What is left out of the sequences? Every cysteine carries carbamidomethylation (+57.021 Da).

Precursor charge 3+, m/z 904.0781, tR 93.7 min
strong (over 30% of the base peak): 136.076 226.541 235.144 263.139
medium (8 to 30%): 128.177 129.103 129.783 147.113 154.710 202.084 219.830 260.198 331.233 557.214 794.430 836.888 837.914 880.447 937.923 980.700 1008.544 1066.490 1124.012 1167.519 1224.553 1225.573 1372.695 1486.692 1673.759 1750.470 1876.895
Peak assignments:
147.113 y1
260.198 y2
331.233 y3
880.447 y8
1008.544 y9
1486.692 y13
836.888 y14^2
937.923 y16^2
1066.490 y19^2
1124.012 y20^2
1167.519 y21^2
1224.553 y22^2
263.139 b2
129.103 y1-18
235.144 a2
202.084 internal NS
136.076 imm Y
Best match: VYNSDGSISDWDSEFKSEFADALK
Confidence: firm, 99%
Theoretical neutral mass: 2709.2082 Da
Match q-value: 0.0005
Protein match: Uncharacterized protein (SAMN02745226_00382, A0A1M7S047)
Protein positions: 117-140
Measured neutral mass: 2709.212 Da

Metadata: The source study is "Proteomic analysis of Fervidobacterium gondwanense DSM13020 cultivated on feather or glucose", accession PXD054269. The material is from Fervidobacterium gondwanense DSM 13020. Proteins extracted by bead-beating, short SDS-PAGE migration, single band excised, cysteine alkylation, trypsin digestion; peptides analysed on Orbitrap Exploris 480 in data-dependent mode; spectral counting quantification. Experimental condition: strain: DSM 13020; genome: CP126501. Protease for the digest: trypsin. Instrument of acquisition: Orbitrap Exploris 480.